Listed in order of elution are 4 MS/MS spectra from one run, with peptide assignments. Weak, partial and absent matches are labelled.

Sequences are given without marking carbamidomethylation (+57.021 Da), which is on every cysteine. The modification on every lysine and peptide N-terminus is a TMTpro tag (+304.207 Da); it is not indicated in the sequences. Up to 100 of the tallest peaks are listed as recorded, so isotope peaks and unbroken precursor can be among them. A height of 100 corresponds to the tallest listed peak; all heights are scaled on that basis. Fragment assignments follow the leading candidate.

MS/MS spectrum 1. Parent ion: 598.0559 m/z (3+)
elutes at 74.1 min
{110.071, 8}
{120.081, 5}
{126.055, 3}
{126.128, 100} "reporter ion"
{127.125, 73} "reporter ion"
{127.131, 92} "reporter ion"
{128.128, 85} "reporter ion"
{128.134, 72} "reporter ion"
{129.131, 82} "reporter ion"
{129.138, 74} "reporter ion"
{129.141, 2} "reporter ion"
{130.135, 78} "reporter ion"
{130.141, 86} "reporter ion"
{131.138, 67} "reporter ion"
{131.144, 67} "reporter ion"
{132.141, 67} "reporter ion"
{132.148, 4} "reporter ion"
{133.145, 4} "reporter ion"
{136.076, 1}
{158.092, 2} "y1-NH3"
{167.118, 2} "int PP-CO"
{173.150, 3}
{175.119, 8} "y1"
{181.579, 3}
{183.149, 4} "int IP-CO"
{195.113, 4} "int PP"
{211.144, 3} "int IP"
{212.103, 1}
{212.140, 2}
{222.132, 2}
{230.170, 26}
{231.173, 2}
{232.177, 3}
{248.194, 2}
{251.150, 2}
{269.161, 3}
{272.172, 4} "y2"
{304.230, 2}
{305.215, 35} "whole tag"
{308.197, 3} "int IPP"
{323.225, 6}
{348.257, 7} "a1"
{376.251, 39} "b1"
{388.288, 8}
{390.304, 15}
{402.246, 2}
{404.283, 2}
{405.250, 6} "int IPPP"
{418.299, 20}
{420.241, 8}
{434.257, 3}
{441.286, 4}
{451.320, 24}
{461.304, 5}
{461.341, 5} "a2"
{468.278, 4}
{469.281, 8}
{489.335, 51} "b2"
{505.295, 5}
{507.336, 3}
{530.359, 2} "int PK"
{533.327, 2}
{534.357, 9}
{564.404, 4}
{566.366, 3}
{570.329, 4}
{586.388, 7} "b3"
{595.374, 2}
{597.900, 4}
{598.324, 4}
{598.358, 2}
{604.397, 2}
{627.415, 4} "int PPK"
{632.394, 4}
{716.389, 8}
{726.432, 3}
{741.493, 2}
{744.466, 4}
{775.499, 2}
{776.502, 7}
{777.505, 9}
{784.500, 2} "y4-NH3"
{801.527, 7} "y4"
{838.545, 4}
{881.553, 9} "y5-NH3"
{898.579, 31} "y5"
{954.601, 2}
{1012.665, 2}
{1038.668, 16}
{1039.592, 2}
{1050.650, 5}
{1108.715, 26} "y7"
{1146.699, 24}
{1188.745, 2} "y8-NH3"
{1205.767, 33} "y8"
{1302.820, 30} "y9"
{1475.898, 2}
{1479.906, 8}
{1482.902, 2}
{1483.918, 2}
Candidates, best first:
* AIPPPLPPKPR via the M+1 peak: 99%
PTMs: only the fixed ones
Matched intensity: 80%
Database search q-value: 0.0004
Protein: Mitogen-activated protein kinase kinase kinase kinase 5 (Map4k5, Q8BPM2)
Observed mass: 1791.146 Da (M+1 peak)

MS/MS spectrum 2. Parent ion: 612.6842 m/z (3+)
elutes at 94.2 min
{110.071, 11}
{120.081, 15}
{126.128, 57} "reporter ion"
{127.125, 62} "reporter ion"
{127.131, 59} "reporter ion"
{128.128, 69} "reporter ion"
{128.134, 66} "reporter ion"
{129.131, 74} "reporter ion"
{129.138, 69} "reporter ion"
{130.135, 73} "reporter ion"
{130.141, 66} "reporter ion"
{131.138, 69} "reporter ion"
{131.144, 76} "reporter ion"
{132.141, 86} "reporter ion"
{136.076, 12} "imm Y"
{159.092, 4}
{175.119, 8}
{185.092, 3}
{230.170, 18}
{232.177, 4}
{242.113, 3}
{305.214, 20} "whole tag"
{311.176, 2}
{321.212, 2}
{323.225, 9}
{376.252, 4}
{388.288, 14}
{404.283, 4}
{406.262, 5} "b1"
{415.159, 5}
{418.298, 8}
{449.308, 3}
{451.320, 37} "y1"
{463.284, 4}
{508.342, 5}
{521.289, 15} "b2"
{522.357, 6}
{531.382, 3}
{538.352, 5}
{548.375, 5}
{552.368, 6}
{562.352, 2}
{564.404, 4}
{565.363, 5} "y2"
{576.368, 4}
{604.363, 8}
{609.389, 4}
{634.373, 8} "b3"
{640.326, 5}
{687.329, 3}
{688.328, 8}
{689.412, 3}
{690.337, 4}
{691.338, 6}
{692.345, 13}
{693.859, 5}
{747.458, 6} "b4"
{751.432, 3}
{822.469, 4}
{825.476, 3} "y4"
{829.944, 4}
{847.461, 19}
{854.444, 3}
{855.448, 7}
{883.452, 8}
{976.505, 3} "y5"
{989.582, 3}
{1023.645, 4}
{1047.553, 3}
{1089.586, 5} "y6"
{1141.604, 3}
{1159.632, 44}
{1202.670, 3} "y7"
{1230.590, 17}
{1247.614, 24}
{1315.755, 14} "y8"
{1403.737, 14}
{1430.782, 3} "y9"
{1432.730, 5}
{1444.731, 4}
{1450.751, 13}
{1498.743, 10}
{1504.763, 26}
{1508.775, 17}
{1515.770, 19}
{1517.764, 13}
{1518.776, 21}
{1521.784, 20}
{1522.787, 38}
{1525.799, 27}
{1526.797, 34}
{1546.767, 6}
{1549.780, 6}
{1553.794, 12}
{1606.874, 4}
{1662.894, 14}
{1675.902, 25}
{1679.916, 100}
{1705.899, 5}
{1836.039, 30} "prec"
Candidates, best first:
* TDLLLEPYNK and a sodium ion in place of a proton (+21.982 Da), position not fixed by the fragments: 40%
* none of these: 60%
Observed mass: 1835.031 Da

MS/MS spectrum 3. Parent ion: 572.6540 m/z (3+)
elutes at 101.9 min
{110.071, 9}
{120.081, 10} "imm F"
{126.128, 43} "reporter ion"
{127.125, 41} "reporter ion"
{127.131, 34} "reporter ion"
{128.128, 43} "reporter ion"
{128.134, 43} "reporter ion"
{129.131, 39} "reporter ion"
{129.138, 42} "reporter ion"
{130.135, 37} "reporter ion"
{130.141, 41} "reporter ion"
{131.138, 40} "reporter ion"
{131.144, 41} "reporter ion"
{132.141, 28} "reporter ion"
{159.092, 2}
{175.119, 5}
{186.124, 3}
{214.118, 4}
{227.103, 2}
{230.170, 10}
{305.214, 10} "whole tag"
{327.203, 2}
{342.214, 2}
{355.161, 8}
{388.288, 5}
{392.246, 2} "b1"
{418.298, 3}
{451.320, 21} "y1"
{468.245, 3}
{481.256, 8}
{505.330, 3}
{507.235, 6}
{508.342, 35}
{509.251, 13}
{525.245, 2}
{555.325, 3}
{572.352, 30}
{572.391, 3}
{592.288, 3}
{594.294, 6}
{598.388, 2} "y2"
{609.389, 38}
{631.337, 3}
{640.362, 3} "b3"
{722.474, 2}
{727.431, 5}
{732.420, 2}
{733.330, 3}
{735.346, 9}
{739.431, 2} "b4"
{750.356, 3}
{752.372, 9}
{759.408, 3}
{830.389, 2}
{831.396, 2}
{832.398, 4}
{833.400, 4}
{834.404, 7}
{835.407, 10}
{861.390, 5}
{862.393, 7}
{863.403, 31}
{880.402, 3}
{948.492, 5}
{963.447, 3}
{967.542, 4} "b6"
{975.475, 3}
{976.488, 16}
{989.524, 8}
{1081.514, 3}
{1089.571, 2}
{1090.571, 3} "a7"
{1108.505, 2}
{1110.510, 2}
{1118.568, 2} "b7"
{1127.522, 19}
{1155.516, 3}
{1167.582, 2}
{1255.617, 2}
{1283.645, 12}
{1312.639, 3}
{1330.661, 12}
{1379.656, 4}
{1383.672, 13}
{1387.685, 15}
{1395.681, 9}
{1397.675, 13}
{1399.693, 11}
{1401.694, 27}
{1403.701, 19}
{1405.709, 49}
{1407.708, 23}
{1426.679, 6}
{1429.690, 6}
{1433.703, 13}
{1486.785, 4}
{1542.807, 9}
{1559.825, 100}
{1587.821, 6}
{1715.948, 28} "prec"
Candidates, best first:
* STFVLDEFK with a sodium ion in place of a proton (+21.982 Da); the site is not settled: 40%
* none of these: 60%
Observed mass: 1714.940 Da

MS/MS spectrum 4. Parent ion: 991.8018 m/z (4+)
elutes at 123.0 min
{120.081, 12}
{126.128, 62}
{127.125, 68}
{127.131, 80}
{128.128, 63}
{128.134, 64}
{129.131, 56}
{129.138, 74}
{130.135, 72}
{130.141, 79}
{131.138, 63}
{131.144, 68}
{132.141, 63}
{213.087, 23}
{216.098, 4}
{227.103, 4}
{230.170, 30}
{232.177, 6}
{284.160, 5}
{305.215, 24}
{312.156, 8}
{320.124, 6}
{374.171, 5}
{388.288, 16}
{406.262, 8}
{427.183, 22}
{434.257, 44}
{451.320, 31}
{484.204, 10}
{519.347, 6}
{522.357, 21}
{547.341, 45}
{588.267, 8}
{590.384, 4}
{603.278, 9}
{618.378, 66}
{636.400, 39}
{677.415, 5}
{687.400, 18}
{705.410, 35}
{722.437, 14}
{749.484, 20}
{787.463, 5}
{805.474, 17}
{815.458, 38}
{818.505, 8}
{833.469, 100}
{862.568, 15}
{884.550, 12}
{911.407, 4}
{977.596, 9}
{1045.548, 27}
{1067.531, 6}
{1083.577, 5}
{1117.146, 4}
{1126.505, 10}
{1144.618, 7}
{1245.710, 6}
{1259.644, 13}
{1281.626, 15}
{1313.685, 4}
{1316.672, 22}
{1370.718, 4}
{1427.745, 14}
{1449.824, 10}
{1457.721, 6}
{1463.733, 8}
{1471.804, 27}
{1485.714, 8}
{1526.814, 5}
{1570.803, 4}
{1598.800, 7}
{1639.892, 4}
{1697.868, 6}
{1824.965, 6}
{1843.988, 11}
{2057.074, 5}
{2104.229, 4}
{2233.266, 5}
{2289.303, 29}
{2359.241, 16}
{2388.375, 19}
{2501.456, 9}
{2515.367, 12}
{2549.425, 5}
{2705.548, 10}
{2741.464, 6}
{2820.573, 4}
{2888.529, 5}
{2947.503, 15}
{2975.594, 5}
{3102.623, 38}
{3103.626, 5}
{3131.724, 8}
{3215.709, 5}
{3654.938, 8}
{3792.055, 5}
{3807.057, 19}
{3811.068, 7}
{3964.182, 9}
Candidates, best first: no confident match
Observed mass: 3963.178 Da

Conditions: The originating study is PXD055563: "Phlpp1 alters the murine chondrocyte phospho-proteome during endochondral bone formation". Species: Mus musculus. Experimental condition: material: chondrocytes; extract: total protein (unenriched); fraction: 08. The digesting enzyme was trypsin. Instrument for these spectra: Orbitrap Fusion Lumos.